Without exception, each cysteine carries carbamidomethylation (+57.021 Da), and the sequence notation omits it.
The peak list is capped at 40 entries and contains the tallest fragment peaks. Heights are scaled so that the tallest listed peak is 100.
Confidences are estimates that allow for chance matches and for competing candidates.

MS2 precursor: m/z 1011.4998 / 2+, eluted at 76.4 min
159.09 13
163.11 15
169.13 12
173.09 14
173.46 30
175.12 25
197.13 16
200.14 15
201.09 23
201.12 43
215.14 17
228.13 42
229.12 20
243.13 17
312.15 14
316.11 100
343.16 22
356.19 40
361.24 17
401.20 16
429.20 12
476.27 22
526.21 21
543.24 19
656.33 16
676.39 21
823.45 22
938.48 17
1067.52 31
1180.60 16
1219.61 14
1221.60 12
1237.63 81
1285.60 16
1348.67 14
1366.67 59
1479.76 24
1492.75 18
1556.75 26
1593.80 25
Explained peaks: 361.24 y3 | 476.27 y4 | 676.39 y6 | 823.45 y7 | 938.48 y8 | 1067.52 y9 | 1180.60 y10 | 1237.63 y11 | 1366.67 y12 | 1479.76 y13 | 1593.80 y14 | 201.09 b2 | 316.11 b3 | 429.20 b4 | 543.24 b5 | 656.33 b6 | 1219.61 y11-H2O | 1348.67 y12-H2O | 526.21 b5-NH3 | 173.09 a2 | 401.20 a4 | 197.13 int(TL-H2O) | 200.14 int(IN-CO) | 201.12 int(SI) | 215.14 int(TL) | 228.13 int(IN) | 229.12 int(DI) | 243.13 int(LE) | 343.16 int(DIN)
First choice: AEDINLEGLEDFSIDTLK [secure]
PTMs: none
Theoretical neutral mass: 2020.9841 Da
Error: +0.5 ppm
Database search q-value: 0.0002
Neutral mass: 2020.985 Da
Residues whose order the peaks leave open: A1-E2, S13-I14, T16-K18

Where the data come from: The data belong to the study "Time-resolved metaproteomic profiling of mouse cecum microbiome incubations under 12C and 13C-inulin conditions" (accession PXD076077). Proteins were cut into peptides with trypsin. Which instrument and fragmentation? Orbitrap Fusion and HCD.